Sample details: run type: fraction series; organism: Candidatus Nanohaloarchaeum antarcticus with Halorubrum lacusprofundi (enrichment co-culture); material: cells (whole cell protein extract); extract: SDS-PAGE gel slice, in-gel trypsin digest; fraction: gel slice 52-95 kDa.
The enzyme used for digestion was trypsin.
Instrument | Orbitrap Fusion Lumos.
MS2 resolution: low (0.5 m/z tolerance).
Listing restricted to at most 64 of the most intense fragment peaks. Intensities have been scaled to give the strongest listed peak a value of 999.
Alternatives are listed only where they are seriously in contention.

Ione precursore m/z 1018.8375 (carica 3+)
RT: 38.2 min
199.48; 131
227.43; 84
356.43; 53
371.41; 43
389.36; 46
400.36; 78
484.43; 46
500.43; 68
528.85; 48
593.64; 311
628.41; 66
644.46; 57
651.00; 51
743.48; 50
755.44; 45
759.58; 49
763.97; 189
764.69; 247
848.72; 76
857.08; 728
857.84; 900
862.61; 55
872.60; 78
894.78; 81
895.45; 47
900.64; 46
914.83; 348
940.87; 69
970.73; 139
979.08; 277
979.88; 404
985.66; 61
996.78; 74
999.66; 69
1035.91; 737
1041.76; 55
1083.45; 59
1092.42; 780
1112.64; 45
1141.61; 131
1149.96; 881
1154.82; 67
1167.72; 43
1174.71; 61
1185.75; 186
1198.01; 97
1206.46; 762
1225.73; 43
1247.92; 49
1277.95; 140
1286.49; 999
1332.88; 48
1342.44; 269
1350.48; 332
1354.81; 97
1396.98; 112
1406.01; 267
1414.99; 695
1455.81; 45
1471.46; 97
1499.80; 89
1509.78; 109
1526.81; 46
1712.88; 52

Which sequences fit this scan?
IIEQC[+57.0215]LDLLEDWPEDERTVQSNVPR - secure

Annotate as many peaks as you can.
227.43 is b2; 356.43 is b3; 371.41 is y3; 400.36 is y7^2; 484.43 is b4; 528.85 is y9^2; 593.64 is y10^2; 644.46 is b5; 651.00 is y11^2; 763.97 is y13^2; 764.69 is b12^2; 857.08 is y14^2; 857.84 is y21^3; 872.60 is b7; 894.78 is y22-18^3 or y22-17^3; 914.83 is y15^2; 979.08 is y16^2; 985.66 is b8; 1035.91 is y17^2; 1092.42 is y18^2; 1149.96 is y19^2; 1167.72 is y10-18; 1185.75 is y10; 1206.46 is y20^2; 1277.95 is y21-17^2; 1286.49 is y21^2; 1342.44 is b22^2 or b11; 1350.48 is y22^2; 1406.01 is y23-18^2 or y23-17^2; 1414.99 is y23^2; 1471.46 is y24^2; 1509.78 is y13-17; 1526.81 is y13; 1712.88 is y14

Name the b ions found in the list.
b2, b3, b4, b5, b7, b8 and b12.

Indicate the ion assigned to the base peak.
What appears at m/z 1286.49 is y21^2, namely the last 21 residues (CLDLLEDWPEDERTVQSNVPR), charge 2+.